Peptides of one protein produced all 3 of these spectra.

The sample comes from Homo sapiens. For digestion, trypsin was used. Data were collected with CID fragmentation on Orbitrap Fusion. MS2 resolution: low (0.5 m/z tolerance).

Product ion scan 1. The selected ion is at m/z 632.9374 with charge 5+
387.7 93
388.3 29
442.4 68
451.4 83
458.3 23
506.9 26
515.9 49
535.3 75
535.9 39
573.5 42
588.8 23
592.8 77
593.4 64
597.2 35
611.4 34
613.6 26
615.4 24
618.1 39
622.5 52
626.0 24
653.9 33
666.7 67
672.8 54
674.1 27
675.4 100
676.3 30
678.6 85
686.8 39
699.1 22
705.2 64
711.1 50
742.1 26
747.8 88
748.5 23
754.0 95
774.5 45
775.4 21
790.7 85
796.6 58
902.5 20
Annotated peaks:
| m/z | ion |
|---|---|
| 451.4 | y1 |
| 506.9 | y3 2+ |
| 653.9 | y13 3+ |
| 672.8 | y14 3+ |
| 754.0 | y16 3+ |
| 796.6 | y17 3+ |
| 675.4 | b4 |
| 774.5 | b5 |
| 902.5 | b6 |
| 676.3 | b4 13C |
| 775.4 | b5 13C |
Call: (+304.21)-GLAEVQQDGEAEEGATSDGEK(+304.21)K(+304.21) (0.99)

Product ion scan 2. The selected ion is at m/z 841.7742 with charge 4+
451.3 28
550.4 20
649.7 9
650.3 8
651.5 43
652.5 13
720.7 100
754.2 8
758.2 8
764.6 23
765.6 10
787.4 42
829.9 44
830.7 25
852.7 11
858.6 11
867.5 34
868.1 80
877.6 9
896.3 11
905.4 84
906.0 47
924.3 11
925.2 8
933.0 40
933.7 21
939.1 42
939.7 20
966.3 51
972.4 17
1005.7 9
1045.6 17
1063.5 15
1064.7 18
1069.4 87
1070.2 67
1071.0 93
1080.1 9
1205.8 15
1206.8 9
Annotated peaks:
| m/z | ion |
|---|---|
| 451.3 | y1 |
| 550.4 | y2 |
| 651.5 | y3 |
| 764.6 | y4 |
| 877.6 | y5 |
| 1005.7 | y6 |
| 1205.8 | y8 |
| 852.7 | b2 |
| 758.2 | b5 2+ |
| 1080.1 | b8 2+ |
| 720.7 | b8 3+ |
| 754.2 | b9 3+ |
| 787.4 | b10 3+ |
| 829.9 | b11 3+ |
| 905.4 | b13 3+ |
| 939.1 | b14 3+ |
| 652.5 | y3 13C |
| 765.6 | y4 13C |
| 1206.8 | y8 13C |
Call: (+304.21)-K(+304.21)DK(+304.21)TEK(+304.21)PDTVQLLTVK(+304.21) (0.99)

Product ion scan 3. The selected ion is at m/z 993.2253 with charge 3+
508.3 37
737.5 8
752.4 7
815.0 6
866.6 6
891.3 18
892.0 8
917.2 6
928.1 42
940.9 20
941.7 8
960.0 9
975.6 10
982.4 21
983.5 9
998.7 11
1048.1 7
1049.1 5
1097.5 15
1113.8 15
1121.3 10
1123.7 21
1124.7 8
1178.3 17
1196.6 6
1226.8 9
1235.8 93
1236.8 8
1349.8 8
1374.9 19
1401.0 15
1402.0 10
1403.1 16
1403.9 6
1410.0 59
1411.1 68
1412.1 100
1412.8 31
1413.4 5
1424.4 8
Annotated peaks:
| m/z | ion |
|---|---|
| 508.3 | y2 |
| 752.4 | y4 |
| 982.4 | y6 |
| 1097.5 | y7 |
| 1196.6 | y8 |
| 815.0 | y9 2+ |
| 928.1 | y11 2+ |
| 1121.3 | y14 2+ |
| 737.5 | b1 |
| 866.6 | b2 |
| 1123.7 | b4 |
| 1349.8 | b6 |
| 891.3 | b7 2+ |
| 940.9 | b8 2+ |
| 998.7 | b9 2+ |
| 1113.8 | b11 2+ |
| 1178.3 | b12 2+ |
| 1235.8 | b13 2+ |
| 1226.8 | b13-H2O 2+ |
| 983.5 | y6 13C |
| 1124.7 | b4 13C |
Call: (+304.21)-K(+304.21)EQEPEK(+304.21)VDTEEDGK(+304.21) (0.99)

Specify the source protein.
A-kinase anchor protein 12 (AKAP12, Q02952).